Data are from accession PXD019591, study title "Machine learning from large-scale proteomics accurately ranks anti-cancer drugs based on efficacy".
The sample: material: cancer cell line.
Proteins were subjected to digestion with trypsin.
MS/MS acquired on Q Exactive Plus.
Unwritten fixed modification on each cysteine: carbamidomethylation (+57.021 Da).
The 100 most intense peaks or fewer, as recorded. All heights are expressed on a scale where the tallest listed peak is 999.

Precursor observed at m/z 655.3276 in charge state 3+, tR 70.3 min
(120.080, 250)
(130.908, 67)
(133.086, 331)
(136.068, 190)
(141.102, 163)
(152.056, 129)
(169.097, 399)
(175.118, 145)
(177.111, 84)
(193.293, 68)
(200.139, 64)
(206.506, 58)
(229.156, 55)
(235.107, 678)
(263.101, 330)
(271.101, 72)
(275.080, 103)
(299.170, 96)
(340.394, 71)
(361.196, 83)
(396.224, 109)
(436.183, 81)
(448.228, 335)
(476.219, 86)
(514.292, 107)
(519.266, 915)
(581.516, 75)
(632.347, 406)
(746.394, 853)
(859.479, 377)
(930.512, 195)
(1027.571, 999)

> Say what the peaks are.
mz,ion
175.118,y1 +R
361.196,y2 +W
448.228,y3 +S
519.266,y4 +A
632.347,y5 +L
746.394,y6 +N
859.479,y7 +L
930.512,y8 +A
1027.571,y9 +P
514.292,y9++
263.101,b2 +DF
476.219,b4 +VN
235.107,a2
141.102,int. PA-CO
169.097,int. PA
275.080,int. NC
299.170,int. ALN
396.224,int. PALN
120.080,immonium F

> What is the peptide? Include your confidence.
DFVNCSTLPALNLASWR - 99%

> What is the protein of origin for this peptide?
Myeloperoxidase (MPO, P05164), residues 726 to 742.

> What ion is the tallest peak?
The signal at m/z 1027.571 corresponds to y9, namely the last 9 residues (PALNLASWR), charge 1+.

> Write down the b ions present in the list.
b2 and b4.